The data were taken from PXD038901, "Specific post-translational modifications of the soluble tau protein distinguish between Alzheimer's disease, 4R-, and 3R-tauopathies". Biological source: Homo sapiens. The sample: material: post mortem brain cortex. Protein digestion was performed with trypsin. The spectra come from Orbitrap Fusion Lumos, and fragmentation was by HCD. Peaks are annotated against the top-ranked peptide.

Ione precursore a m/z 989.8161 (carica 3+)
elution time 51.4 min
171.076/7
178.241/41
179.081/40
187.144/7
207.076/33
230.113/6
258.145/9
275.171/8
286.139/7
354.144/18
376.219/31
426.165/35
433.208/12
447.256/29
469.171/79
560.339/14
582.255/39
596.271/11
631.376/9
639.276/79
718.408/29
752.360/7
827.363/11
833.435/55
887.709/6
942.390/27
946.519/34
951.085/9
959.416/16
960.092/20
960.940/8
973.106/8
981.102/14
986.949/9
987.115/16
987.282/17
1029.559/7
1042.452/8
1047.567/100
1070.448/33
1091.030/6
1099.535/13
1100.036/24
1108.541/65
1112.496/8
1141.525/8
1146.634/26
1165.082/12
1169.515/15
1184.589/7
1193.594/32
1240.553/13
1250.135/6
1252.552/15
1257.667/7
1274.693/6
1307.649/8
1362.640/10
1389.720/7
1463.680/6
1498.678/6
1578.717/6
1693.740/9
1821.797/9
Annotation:
275.171	y2 +QK
376.219	y3 +T
447.256	y4 +A
560.339	y5 +L
631.376	y6 +A
718.408	y7 +S
833.435	y8 +D
946.519	y9 +I
1047.567	y10 +T
1146.634	y11 +V
1274.693	y12 +Q
1389.720	y13 +D
1108.541	y20++
1165.082	y21++ +L
1193.594	y22++ +G
1250.135	y23++ +L
1307.649	y24++ +D
207.076	b1 +(carb)-Y
354.144	b2 +F
469.171	b3 +D
582.255	b4 +L
639.276	b5 +G
752.360	b6 +L
1362.640	b11
1463.680	b12 +T
1578.717	b13 +D
1693.740	b14 +D
1821.797	b15 +Q
960.940	b16++ +V
258.145	y2-NH3
1029.559	y10-H2O
1257.667	y12-NH3
1099.535	y20-H2O++
1100.036	y20-NH3++
1184.589	y22-H2O++
179.081	a1
230.113	internal QT
286.139	internal DLG
433.208	internal FDLG
Ranked matches:
#1 (carb)-YFDLGLPNRDQTDDQVTIDSALATQK | 90%
Modified residues: carbamylation on the N-terminus | Formula: C127H199N35O47 | Calculated monoisotopic mass: 2966.4258 Da | Matched intensity: 71% | Source protein: Isocitrate dehydrogenase [NADP], mitochondrial (IDH2, P48735) | Location: 81-106 | Species: Homo sapiens | Observed mass: 2966.426 Da | Order not fixed by the main ion series: P7-Q11, Q25-K26